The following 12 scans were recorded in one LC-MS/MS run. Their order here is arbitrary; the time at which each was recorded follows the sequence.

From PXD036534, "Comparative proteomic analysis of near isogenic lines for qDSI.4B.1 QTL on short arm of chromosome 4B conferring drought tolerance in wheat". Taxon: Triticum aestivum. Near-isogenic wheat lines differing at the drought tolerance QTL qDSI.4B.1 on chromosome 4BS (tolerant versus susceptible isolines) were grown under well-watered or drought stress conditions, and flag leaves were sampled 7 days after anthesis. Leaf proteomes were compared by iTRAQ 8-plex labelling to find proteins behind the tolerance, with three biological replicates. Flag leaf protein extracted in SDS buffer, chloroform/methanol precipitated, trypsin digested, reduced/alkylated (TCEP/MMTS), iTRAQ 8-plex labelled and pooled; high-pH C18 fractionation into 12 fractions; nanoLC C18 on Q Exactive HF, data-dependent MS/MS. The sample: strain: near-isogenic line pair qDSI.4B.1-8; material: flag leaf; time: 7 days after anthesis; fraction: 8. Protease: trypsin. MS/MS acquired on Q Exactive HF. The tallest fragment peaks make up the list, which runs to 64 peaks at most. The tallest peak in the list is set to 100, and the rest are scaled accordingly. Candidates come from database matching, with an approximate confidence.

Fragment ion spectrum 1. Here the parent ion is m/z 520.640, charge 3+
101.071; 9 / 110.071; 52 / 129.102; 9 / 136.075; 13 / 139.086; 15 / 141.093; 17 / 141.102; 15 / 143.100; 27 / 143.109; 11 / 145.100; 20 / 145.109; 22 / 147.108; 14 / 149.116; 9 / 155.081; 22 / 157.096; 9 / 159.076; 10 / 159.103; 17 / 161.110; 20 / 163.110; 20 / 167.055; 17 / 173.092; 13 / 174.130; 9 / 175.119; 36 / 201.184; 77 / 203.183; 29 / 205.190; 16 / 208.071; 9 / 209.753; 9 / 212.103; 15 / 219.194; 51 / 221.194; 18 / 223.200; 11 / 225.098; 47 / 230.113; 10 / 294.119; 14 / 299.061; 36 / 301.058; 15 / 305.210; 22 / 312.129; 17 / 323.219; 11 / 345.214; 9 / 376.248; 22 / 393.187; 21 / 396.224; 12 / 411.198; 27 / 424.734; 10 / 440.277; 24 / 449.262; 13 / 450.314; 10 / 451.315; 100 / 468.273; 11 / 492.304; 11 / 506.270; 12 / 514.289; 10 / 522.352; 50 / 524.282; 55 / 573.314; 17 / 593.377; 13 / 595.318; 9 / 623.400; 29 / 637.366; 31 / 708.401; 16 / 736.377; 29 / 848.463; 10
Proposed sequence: SHSVIIATGATAK(+304.21), 99%
Explained peaks: 451.315 (y1), 522.352 (y2), 623.400 (y3), 225.098 (b2), 312.129 (b3), 411.198 (b4), 524.282 (b5), 637.366 (b6), 708.401 (b7), 294.119 (b3-H2O), 393.187 (b4-H2O), 506.270 (b5-H2O), 396.224 (b8-H2O²⁺), 848.463 (b9-H2O), 424.734 (b9-H2O²⁺), 212.103 (internal-ATG-H2O), 230.113 (internal-ATG), 110.071 (immonium H), 305.210 (tag ion)
Elution time: 24.2 minutes

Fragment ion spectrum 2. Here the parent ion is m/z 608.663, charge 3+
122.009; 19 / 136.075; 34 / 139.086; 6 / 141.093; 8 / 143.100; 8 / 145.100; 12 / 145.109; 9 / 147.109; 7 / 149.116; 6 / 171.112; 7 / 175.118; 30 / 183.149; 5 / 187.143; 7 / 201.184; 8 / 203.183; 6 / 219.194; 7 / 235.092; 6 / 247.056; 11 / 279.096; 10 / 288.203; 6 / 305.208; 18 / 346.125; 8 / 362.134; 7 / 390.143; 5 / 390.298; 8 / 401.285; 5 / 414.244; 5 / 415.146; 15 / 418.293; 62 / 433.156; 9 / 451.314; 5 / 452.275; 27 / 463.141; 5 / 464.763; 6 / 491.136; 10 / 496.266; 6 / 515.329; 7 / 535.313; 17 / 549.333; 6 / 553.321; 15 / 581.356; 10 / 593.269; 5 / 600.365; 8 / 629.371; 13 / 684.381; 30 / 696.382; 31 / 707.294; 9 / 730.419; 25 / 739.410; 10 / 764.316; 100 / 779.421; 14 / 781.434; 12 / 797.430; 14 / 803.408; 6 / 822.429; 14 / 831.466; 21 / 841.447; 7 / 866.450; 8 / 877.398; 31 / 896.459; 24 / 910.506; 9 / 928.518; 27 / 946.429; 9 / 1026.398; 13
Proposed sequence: (+304.21)-FTLDDPTTNNLLR, 99%
Explained peaks: 175.118 (y1), 288.203 (y2), 401.285 (y3), 515.329 (y4), 629.371 (y5), 730.419 (y6), 831.466 (y7), 928.518 (y8), 464.763 (y8²⁺), 452.275 (b1), 781.434 (b4), 896.459 (b5), 910.506 (y8-H2O), 535.313 (b2-H2O)
Elution time: 62.0 minutes

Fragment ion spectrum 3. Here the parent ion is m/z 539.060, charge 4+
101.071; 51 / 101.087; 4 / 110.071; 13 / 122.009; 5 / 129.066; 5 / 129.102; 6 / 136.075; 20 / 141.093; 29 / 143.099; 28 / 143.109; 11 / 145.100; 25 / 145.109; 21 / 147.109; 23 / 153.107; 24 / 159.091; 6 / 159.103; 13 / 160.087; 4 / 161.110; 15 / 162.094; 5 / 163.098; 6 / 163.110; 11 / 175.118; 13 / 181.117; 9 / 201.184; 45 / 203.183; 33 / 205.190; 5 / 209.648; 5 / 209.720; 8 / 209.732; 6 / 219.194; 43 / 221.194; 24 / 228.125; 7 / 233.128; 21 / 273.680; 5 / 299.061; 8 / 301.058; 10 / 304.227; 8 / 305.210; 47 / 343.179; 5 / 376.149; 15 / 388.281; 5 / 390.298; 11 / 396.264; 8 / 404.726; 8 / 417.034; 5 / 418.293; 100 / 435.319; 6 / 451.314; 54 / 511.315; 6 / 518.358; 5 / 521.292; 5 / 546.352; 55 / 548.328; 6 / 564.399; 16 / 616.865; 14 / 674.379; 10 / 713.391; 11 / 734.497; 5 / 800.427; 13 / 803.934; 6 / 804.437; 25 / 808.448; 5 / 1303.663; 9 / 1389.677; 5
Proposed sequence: (+304.21)-IQPYDK(+304.21)SC(+45.99)LK(+304.21), 99%
Explained peaks: 451.314 (y1), 564.399 (y2), 713.391 (y3), 800.427 (y4), 616.865 (y5²⁺), 674.379 (y6²⁺), 804.437 (y8²⁺), 418.293 (b1), 546.352 (b2), 390.298 (a1), 518.358 (a2), 376.149 (internal-PYD), 808.448 (internal-PYDK(+304.21)), 101.071 (immonium Q), 136.075 (immonium Y), 305.210 (tag ion)
Elution time: 41.8 minutes

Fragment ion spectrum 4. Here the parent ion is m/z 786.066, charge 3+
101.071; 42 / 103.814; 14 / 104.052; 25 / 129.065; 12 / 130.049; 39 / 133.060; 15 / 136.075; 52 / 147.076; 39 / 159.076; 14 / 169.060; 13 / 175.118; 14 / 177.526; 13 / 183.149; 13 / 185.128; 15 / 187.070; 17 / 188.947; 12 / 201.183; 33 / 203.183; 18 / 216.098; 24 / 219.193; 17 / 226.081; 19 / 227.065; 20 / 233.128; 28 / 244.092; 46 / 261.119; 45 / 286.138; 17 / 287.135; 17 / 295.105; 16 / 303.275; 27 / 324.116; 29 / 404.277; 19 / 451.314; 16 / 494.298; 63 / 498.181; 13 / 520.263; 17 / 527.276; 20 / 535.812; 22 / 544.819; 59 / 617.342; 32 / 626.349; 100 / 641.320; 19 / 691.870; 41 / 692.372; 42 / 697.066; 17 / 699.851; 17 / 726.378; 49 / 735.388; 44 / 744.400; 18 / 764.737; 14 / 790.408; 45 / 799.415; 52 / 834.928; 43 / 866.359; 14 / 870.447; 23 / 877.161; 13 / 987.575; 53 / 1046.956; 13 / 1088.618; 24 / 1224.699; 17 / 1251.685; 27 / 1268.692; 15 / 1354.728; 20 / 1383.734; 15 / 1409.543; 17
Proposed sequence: (+304.21)-RVQLADTYMSQAALGDANQ, 98%
Explained peaks: 147.076 (y1), 261.119 (y2), 987.575 (b6), 494.298 (b6²⁺), 1088.618 (b7), 544.819 (b7²⁺), 1251.685 (b8), 626.349 (b8²⁺), 691.870 (b9²⁺), 735.388 (b10²⁺), 799.415 (b11²⁺), 834.928 (b12²⁺), 870.447 (b13²⁺), 129.065 (y1-H2O), 130.049 (y1-NH3), 244.092 (y2-NH3), 535.812 (b7-H2O²⁺), 617.342 (b8-H2O²⁺), 726.378 (b10-H2O²⁺), 790.408 (b11-H2O²⁺), 159.076 (internal-AD-CO), 185.128 (internal-LA), 187.070 (internal-AD), 216.098 (internal-SQ), 286.138 (internal-LGD), 287.135 (internal-SQA), 101.071 (immonium Q), 104.052 (immonium M), 136.075 (immonium Y), 692.372 (b9²⁺+i)
Elution time: 53.4 minutes

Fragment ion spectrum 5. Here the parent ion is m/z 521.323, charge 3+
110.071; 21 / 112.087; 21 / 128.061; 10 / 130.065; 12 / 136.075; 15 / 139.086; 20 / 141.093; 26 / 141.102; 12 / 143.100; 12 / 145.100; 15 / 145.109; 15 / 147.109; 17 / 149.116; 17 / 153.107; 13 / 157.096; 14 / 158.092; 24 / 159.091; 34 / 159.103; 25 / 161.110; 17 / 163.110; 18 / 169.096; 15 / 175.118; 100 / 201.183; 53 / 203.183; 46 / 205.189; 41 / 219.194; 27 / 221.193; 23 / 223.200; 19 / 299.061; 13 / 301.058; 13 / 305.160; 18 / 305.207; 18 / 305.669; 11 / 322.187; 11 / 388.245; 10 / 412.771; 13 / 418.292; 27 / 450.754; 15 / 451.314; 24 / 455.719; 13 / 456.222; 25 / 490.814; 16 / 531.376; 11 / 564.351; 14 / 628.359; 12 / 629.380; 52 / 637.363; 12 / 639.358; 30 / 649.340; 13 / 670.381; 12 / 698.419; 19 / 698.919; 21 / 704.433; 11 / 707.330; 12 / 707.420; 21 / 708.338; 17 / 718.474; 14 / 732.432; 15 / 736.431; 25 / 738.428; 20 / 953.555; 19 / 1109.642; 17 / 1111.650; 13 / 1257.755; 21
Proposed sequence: (+304.21)-SK(+304.21)VGFIFR, 90%
Explained peaks: 175.118 (y1), 322.187 (y2), 639.358 (y5), 738.428 (y6), 412.771 (b2²⁺), 490.814 (b4²⁺), 564.351 (b5²⁺), 158.092 (y1-NH3), 305.160 (y2-NH3), 112.087 (immonium R-NH3)
Elution time: 44.3 minutes

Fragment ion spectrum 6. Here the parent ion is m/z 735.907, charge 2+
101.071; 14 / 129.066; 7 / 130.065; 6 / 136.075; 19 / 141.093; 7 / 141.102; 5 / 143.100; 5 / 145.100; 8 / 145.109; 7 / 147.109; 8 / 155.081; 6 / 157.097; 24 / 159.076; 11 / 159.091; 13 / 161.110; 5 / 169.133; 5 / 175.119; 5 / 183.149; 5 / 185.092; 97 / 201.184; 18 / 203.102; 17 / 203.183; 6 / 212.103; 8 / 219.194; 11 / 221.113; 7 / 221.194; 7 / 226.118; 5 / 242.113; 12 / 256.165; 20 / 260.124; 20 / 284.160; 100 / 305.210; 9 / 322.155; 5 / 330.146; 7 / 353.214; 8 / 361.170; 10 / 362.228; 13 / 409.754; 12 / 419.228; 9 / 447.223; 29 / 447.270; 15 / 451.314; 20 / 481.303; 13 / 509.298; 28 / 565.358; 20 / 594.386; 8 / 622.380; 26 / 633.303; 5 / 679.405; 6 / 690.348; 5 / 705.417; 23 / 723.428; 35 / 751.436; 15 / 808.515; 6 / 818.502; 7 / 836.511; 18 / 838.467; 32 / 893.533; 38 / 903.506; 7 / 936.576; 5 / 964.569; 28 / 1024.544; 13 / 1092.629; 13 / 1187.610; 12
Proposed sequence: (+304.21)-GFLTLGAQTGTT, 99%
Explained peaks: 221.113 (y2), 362.228 (b1), 509.298 (b2), 622.380 (b3), 723.428 (b4), 836.511 (b5), 893.533 (b6), 964.569 (b7), 1092.629 (b8), 203.102 (y2-H2O), 260.124 (y3-H2O), 361.170 (y4-H2O), 705.417 (b4-H2O), 818.502 (b5-H2O), 481.303 (a2), 594.386 (a3), 808.515 (a5), 936.576 (a7), 101.071 (immonium Q), 305.210 (tag ion)
Elution time: 59.7 minutes

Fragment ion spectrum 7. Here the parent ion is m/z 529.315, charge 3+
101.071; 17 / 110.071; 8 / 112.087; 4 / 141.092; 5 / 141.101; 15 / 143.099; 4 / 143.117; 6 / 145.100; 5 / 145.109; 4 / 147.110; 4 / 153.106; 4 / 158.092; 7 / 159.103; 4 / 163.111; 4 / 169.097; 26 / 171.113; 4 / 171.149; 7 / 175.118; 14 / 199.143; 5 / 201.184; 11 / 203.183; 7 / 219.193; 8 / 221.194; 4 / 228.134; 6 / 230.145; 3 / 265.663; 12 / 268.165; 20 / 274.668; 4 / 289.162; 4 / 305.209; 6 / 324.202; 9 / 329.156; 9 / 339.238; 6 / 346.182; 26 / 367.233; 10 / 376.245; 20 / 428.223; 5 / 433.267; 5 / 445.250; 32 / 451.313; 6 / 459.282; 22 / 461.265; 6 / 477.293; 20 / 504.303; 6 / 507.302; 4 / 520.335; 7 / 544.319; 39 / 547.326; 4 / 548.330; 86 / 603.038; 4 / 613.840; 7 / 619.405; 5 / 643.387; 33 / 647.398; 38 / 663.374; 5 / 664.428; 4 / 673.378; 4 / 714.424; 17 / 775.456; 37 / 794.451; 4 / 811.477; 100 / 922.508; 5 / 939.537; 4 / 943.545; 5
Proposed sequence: (+304.21)-ATAVQPAVVVGGGR, 99%
Explained peaks: 175.118 (y1), 289.162 (y3), 346.182 (y4), 445.250 (y5), 544.319 (y6), 643.387 (y7), 714.424 (y8), 811.477 (y9), 939.537 (y10), 376.245 (b1), 477.293 (b2), 548.330 (b3), 647.398 (b4), 775.456 (b5), 943.545 (b7), 158.092 (y1-NH3), 329.156 (y4-NH3), 428.223 (y5-NH3), 794.451 (y9-NH3), 922.508 (y10-NH3), 459.282 (b2-H2O), 520.335 (a3), 619.405 (a4), 141.101 (internal-PA-CO), 143.117 (internal-AV-CO), 169.097 (internal-PA), 171.113 (internal-AV), 171.149 (internal-VV-CO), 199.143 (internal-VV), 228.134 (internal-VQ), 268.165 (internal-PAV), 367.233 (internal-PAVV), 101.071 (immonium Q), 112.087 (immonium R-NH3)
Elution time: 33.9 minutes

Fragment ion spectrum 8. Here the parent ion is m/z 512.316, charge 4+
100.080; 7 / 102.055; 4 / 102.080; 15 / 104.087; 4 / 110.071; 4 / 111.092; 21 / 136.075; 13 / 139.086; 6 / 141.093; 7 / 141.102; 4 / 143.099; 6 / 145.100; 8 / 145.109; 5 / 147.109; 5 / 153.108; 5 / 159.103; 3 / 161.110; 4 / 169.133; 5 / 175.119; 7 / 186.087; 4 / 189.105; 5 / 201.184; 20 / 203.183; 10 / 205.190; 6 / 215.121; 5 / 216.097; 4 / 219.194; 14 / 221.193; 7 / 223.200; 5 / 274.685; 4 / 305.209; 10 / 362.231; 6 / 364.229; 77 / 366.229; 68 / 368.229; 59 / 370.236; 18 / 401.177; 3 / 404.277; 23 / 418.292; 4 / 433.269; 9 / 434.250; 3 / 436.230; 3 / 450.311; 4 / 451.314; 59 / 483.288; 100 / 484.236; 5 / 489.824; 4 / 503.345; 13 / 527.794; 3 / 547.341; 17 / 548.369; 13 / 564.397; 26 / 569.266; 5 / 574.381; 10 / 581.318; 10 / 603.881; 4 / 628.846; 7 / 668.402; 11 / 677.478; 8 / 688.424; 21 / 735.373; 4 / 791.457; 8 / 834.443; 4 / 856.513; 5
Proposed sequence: (+304.21)-VVANPANTNALILK(+304.21), 99%
Explained peaks: 451.314 (y1), 564.397 (y2), 677.478 (y3), 404.277 (b1), 503.345 (b2), 574.381 (b3), 688.424 (b4), 856.513 (b6), 305.209 (tag ion)
Elution time: 54.4 minutes

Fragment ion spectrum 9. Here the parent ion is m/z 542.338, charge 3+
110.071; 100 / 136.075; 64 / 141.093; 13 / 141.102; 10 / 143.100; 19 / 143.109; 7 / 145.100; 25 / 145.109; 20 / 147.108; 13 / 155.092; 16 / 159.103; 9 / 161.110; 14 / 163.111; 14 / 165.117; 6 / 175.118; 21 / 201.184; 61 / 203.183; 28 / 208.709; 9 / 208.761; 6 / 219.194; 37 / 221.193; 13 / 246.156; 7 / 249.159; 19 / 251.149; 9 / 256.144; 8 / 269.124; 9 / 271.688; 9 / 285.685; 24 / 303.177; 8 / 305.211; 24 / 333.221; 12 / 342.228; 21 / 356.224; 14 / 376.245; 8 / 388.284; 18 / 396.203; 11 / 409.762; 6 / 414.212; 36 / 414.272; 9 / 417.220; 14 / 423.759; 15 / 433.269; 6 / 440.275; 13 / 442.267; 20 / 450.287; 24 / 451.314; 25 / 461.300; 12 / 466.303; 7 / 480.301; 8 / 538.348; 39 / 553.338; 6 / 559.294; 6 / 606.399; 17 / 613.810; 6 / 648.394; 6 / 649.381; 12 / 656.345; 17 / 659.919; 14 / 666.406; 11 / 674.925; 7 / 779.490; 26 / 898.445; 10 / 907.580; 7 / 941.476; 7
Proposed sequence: YLHK(+304.21)LQSK(+304.21), 99%
Explained peaks: 451.314 (y1), 538.348 (y2), 666.406 (y3), 779.490 (y4), 606.399 (y5²⁺), 674.925 (y6²⁺), 450.287 (y6³⁺), 414.212 (b3), 423.759 (b4²⁺), 480.301 (b5²⁺), 648.394 (y3-H2O), 649.381 (y3-NH3), 396.203 (b3-H2O), 249.159 (a2), 110.071 (immonium H), 136.075 (immonium Y), 305.211 (tag ion)
Elution time: 21.3 minutes

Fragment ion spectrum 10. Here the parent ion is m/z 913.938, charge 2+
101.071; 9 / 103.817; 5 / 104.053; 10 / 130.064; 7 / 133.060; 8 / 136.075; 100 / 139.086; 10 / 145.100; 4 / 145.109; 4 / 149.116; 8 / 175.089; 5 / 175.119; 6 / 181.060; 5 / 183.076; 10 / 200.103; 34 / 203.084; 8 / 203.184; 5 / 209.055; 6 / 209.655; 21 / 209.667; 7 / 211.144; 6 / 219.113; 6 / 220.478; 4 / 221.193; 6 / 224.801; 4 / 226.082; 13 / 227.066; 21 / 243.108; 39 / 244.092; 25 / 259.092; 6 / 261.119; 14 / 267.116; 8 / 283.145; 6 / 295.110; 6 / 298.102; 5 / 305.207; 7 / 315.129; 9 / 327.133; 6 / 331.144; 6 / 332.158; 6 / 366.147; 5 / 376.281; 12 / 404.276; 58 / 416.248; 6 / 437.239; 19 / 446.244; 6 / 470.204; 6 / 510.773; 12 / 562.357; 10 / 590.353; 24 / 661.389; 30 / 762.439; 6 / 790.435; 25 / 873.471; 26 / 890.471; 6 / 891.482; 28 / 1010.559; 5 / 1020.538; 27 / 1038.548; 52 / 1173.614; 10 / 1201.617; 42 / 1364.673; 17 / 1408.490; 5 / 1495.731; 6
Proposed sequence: (+304.21)-VWAETFYYMAQN, 99%
Explained peaks: 133.060 (y1), 261.119 (y2), 332.158 (y3), 404.276 (b1), 590.353 (b2), 661.389 (b3), 790.435 (b4), 891.482 (b5), 1038.548 (b6), 1201.617 (b7), 1364.673 (b8), 1495.731 (b9), 243.108 (y2-H2O), 244.092 (y2-NH3), 315.129 (y3-NH3), 873.471 (b5-H2O), 1020.538 (b6-H2O), 376.281 (a1), 562.357 (a2), 762.439 (a4), 1010.559 (a6), 1173.614 (a7), 175.089 (internal-MA-CO), 200.103 (internal-AQ), 203.084 (internal-MA), 267.116 (internal-YM-CO), 295.110 (internal-YM), 327.133 (internal-YY), 331.144 (internal-MAQ), 366.147 (internal-YMA), 101.071 (immonium Q), 104.053 (immonium M), 136.075 (immonium Y)
Elution time: 75.8 minutes

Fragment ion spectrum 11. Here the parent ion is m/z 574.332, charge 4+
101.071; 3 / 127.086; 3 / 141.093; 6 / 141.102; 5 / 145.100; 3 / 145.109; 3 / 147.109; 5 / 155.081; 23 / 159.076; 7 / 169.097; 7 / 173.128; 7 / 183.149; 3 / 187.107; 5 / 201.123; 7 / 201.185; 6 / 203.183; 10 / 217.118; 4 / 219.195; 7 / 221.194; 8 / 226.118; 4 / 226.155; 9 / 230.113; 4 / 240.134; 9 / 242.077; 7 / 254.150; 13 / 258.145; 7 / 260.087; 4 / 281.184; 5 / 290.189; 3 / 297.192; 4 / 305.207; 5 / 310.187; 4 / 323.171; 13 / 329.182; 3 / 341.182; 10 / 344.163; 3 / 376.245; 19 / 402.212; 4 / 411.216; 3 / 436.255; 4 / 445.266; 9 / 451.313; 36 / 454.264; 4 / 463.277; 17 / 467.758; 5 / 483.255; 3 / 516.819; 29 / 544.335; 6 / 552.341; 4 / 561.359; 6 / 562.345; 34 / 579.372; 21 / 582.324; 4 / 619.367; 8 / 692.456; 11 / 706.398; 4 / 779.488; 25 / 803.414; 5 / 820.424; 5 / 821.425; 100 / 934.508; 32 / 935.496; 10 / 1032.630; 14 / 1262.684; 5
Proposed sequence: (+304.21)-ASVGSDIVSAAPGVSLQK(+304.21), 99%
Explained peaks: 451.313 (y1), 579.372 (y2), 290.189 (y2²⁺), 692.456 (y3), 779.488 (y4), 1032.630 (y7), 516.819 (y7²⁺), 552.341 (y8²⁺), 376.245 (b1), 463.277 (b2), 562.345 (b3), 619.367 (b4), 706.398 (b5), 821.425 (b6), 934.508 (b7), 1262.684 (b11), 561.359 (y2-H2O), 445.266 (b2-H2O), 544.335 (b3-H2O), 803.414 (b6-H2O), 127.086 (internal-PG-CO), 141.102 (internal-AP-CO), 155.081 (internal-PG), 159.076 (internal-SA), 169.097 (internal-AP), 173.128 (internal-SL-CO), 187.107 (internal-SV), 201.123 (internal-SL), 226.118 (internal-APG), 230.113 (internal-SAA), 240.134 (internal-AAP), 242.077 (internal-GSD-H2O), 254.150 (internal-PGV), 258.145 (internal-VSA), 260.087 (internal-GSD), 329.182 (internal-SLQ), 341.182 (internal-PGVS), 454.264 (internal-PGVSL), 582.324 (internal-PGVSLQ), 101.071 (immonium Q)
Elution time: 55.0 minutes

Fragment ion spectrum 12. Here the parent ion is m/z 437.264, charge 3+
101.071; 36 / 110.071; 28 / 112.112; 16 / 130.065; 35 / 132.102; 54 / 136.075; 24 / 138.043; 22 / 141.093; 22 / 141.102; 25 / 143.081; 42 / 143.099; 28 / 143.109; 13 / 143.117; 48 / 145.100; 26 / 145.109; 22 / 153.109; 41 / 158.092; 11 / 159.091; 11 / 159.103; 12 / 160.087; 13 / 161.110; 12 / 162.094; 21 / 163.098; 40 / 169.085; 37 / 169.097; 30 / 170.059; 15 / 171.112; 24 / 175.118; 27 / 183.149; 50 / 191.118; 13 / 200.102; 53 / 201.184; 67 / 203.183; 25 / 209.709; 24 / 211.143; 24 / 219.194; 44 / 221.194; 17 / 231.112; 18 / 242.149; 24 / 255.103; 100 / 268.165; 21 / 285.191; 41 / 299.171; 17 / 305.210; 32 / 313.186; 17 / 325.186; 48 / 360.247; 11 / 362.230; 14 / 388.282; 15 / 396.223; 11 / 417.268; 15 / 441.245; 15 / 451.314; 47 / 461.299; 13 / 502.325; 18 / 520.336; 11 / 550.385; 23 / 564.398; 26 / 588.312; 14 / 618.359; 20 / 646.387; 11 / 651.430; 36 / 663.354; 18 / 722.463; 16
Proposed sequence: AAGLQFASK(+304.21)I, 99%
Explained peaks: 132.102 (y1), 564.398 (y2), 651.430 (y3), 722.463 (y4), 143.081 (b2), 200.102 (b3), 313.186 (b4), 441.245 (b5), 588.312 (b6), 285.191 (a4), 101.071 (immonium Q), 305.210 (tag ion)
Elution time: 47.0 minutes